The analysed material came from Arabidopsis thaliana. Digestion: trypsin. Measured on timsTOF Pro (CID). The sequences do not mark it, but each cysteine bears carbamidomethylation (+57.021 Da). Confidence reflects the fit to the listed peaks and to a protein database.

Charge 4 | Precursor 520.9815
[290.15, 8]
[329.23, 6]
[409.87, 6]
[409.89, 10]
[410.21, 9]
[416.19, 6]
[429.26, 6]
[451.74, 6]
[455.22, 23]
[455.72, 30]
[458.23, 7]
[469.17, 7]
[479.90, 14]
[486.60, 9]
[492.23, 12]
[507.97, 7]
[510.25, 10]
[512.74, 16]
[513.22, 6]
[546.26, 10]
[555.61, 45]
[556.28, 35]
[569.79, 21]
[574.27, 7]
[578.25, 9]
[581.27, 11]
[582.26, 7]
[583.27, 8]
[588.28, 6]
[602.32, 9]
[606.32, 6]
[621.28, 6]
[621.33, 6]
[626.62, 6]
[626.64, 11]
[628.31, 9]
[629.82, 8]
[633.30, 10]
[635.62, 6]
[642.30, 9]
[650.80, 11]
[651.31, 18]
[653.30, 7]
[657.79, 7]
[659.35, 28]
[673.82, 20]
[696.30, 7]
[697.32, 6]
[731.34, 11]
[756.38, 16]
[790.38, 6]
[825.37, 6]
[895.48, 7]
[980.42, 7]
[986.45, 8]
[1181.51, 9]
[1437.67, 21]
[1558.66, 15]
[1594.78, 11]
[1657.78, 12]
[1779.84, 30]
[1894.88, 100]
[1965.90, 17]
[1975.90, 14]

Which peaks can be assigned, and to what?
y5 at 581.27 | y6 at 696.30 | y8^2+ at 455.22 | y9^2+ at 512.74 | y11^2+ at 650.80 | y12 at 1437.67 | y12^3+ at 479.90 | y14^3+ at 555.61 | y15 at 1779.84 | y16 at 1894.88 | y17 at 1965.90 | y17^4+ at 492.23 | y4-H2O at 416.19 | y11-NH3^2+ at 642.30 | b10-NH3^2+ at 578.25

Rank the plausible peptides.
DADDARHYLDGRDFDGSR
Estimated probability: 99%
Not ruled out: n/a